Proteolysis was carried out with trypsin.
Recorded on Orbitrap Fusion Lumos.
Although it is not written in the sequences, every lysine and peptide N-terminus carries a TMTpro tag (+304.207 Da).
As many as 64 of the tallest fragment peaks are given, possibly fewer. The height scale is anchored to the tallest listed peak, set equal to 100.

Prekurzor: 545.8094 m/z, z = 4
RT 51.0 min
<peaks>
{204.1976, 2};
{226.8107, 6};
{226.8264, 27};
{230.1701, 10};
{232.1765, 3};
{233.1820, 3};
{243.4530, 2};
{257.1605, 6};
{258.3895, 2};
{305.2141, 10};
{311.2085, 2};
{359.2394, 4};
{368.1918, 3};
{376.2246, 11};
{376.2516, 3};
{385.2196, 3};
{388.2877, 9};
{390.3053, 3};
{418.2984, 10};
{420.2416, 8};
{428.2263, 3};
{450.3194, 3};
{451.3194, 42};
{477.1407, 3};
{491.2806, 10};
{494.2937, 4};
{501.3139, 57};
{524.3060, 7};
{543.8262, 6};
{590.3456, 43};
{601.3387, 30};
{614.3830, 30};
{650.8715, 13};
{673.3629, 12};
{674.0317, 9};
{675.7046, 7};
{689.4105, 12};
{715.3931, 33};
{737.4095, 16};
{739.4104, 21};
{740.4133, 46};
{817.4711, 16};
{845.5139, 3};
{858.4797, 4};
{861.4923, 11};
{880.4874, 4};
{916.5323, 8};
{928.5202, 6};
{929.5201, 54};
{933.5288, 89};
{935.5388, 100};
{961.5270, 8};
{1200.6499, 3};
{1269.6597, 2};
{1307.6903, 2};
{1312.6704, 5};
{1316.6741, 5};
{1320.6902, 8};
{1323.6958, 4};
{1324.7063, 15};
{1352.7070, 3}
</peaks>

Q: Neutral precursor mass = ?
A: 2179.208 Da; that is (m/z − 1.00728) times 4.

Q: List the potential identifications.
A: DAYKDVEHYK
How sure: firm
Other contenders: none found

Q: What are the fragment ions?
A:
451.3194 y1
614.3830 y2
376.2246 y3^2
880.4874 y4
420.2416 b1
491.2806 b2
543.8262 b4^2
601.3387 b5^2
650.8715 b6^2
715.3931 b7^2
305.2141 intact tag

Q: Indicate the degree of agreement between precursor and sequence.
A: By calculation the m/z is 545.8097, which means an error of -0.5 ppm.